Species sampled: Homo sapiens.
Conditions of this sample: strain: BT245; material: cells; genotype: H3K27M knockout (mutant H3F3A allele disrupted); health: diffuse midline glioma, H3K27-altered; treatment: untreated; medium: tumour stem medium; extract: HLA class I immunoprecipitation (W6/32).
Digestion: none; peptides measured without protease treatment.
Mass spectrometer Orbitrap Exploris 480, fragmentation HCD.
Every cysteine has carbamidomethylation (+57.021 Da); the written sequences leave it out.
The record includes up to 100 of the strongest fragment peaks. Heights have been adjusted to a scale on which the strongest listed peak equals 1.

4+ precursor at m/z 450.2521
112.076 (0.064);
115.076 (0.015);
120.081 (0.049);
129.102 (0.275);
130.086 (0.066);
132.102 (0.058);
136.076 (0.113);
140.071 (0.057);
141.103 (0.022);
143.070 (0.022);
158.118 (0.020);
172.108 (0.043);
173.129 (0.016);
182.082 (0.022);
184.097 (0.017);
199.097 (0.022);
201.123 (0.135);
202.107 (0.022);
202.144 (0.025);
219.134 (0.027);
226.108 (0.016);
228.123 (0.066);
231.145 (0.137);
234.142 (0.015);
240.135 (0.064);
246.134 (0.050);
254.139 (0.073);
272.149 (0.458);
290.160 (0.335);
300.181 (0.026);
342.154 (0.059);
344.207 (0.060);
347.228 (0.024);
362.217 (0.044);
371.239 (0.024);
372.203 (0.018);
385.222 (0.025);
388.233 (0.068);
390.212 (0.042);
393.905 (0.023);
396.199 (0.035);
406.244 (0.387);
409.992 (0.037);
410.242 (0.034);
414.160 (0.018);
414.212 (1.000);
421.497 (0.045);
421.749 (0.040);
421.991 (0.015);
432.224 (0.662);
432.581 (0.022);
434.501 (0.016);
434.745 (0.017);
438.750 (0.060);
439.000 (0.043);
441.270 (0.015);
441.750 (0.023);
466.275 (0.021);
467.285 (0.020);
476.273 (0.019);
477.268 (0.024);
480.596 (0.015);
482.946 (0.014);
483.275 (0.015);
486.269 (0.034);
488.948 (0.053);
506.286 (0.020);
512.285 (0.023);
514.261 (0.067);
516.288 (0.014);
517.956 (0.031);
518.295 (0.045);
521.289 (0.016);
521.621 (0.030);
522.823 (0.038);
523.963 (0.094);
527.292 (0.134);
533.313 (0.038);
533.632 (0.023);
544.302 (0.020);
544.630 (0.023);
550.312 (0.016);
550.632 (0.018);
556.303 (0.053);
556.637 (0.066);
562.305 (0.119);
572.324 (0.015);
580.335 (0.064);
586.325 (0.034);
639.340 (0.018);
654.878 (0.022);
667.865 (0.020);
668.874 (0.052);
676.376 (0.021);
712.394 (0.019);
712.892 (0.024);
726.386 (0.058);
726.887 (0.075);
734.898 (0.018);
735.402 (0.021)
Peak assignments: 132.102 = y1; 219.134 = y2; 347.228 = y3; 476.273 = y4; 639.340 = y5; 434.745 = y7 2+; 290.160 = y7 3+; 586.325 = y9 2+; 523.963 = y12 3+; 421.497 = y13 4+; 385.222 = b3; 514.261 = b4; 516.288 = b8 2+; 580.335 = b9 2+; 726.386 = b11 2+; 527.292 = b12 3+; 556.303 = b13 3+; 201.123 = a2; 486.269 = a4; 120.081 = imm F; 136.076 = imm Y; 421.749 = y13 4+ isotope; 556.637 = b13 3+ isotope; 726.887 = b11 2+ isotope
Candidates, best first:
  DIREIFRTKYEKSL (confidence 99%)
Modified residues: none | Calculated mass: 1796.9785 Da | Error: +0.5 ppm | Matched intensity: 24% | From protein: Annexin A6 (ANXA6, P08133) | Taxon: Homo sapiens | Order not fixed by the main ion series: F6-R7